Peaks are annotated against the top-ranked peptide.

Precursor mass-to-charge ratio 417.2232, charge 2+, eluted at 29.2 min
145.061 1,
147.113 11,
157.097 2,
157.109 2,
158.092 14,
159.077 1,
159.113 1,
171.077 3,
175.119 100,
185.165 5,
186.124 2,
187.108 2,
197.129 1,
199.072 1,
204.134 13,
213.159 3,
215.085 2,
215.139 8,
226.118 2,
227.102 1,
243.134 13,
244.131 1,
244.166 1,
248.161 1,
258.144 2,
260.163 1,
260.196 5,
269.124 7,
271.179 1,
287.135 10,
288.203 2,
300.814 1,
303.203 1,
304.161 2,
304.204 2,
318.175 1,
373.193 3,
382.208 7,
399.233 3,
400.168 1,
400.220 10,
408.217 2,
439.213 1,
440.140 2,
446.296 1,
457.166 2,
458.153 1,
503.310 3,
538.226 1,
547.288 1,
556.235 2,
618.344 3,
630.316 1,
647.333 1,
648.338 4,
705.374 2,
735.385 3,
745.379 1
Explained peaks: {"y_1 +K": 147.113, "y_2 +L": 260.196, "y_4 +SV": 446.296, "y_6 +DG": 618.344, "y_7 +S": 705.374, "y_4-NH3++": 215.139, "b_2-NH3": 199.072, "b_5-H2O": 457.166, "b_5-NH3": 458.153, "b_6-H2O": 556.235, "prec-H2O++": 408.217}
Ranked matches:
1) QSDGSVLK, probability 0.90
Mods: none; Monoisotopic mass: 832.4290 Da; Error: +3.4 ppm; Matched intensity: 13%; Backbone bonds with an ion: 5 of 7; Source protein: Protein-glutamine gamma-glutamyltransferase 2 (Tgm2, Q9WVJ6); Location: 407-414; Species: Rattus norvegicus; Precursor neutral mass: 832.432 Da

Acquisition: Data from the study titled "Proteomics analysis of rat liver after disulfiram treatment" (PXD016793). The analysed material came from Rattus norvegicus. Recorded for this sample: strain: Sprague-Dawley; material: liver; treatment: disulfiram; dose: 100 mg/kg body weight; medium: standard diet; time: 12 weeks. Digestion of the proteins employed trypsin. The measurements used Q Exactive as the mass spectrometer and HCD for fragmentation.